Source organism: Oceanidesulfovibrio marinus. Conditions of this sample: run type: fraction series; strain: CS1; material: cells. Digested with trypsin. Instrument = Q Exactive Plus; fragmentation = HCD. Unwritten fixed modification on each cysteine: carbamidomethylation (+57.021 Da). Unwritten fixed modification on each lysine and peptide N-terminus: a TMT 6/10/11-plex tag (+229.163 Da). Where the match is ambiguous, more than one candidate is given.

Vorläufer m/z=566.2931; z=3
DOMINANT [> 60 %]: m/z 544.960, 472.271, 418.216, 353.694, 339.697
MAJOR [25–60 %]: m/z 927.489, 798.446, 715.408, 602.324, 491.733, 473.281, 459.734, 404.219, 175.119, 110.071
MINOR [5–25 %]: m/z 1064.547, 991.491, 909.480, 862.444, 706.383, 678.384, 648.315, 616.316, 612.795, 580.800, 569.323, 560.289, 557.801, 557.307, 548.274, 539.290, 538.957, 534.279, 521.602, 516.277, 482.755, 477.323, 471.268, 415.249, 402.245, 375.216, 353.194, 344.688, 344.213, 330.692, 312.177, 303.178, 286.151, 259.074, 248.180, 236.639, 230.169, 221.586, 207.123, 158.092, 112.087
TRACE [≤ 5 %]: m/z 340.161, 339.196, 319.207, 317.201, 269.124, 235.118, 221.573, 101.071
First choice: NAGPHEM[Oxidation]LEAVQR
Certainty: very strong
Not ruled out: n/a
PTMs: oxidation on M7
Molecular formula: C68[13C]4H118N21[15N]O23S
Monoisotopic mass: 1695.8565 Da
Error: +0.5 ppm
Intensity explained: 72%
Bonds covered: 12 of 12
Protein: DNA-binding response regulator (DQK91_12820, A0A6P1ZFU8)
Organism: Oceanidesulfovibrio marinus
Neutral mass: 1695.857 Da
Residues the ladder does not order: none
Annotation: 175.119 -> y_1; 303.178 -> y_2; 402.245 -> y_3; 473.281 -> y_4; 602.324 -> y_5; 715.408 -> y_6; 862.444 -> y_7; 991.491 -> y_8; 344.213 -> b_1; 415.249 -> b_2; 472.271 -> b_3; 569.323 -> b_4; 706.383 -> b_5; 353.694 -> b_5 2+; 418.216 -> b_6 2+; 491.733 -> b_7 2+; 548.274 -> b_8 2+; 612.795 -> b_9 2+; 648.315 -> b_10 2+; 158.092 -> y_1-NH3; 286.151 -> y_2-NH3; 798.446 -> y_7-CH4SO; 927.489 -> y_8-CH4SO; 1064.547 -> y_9-CH4SO; 344.688 -> b_5-H2O 2+; 678.384 -> a_5; 544.960 -> precursor-CH4SO 3+; 560.289 -> precursor-H2O 3+; 207.123 -> internal PH-CO; 235.118 -> internal PH; 101.071 -> Imm-Q; 110.071 -> Imm-H; 112.087 -> Imm-R-NH3; 230.169 -> intact tag